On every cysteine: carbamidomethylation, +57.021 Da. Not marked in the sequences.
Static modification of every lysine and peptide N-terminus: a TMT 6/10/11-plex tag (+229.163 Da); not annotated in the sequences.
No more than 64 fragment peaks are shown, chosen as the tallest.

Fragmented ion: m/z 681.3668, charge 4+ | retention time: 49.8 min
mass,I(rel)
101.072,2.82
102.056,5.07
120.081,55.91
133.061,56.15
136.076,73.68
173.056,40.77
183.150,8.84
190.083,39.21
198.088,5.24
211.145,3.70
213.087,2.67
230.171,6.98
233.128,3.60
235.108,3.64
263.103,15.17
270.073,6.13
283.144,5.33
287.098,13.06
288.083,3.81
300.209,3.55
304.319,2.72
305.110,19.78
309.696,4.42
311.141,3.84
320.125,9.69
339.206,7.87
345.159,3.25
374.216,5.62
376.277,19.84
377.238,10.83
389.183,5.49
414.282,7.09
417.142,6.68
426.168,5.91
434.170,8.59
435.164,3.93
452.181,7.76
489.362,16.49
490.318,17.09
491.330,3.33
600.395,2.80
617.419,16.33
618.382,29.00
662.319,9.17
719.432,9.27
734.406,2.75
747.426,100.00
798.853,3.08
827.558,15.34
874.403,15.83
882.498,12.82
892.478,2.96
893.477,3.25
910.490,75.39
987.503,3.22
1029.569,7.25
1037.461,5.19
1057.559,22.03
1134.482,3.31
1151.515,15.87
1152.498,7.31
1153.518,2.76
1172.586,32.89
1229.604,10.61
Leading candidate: EESSPDYNPYQGISVPLQLK
Certainty: 0.90
Mods: only the fixed ones
Chemical formula: C117[13C]8H194N26[15N]2O39
Calculated mass: 2721.4267 Da
Matched intensity: 25%
Bonds covered: 8 of 19
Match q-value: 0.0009
Peak labels:
ion	m/z
immonium Q	101.072
immonium E	102.056
immonium Y	136.076
intact tag	230.171
int PLQ	339.206
y1	376.277
int PYQ	389.183
y5++	414.282
y2	489.362
y3-NH3	600.395
y3	617.419
b4	662.319
y5	827.558
b6	874.403
b7	1037.461
b8-NH3	1134.482
b8	1151.515

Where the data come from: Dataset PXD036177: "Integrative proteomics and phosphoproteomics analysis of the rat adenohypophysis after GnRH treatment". Derived from Rattus norvegicus. Sample conditions: material: adenohypophysis; multiplexed conditions: negative control and GnRH (gonadorelin) treated. Digestion was done with trypsin. Tandem mass spectra were obtained on Q Exactive HF by means of HCD fragmentation.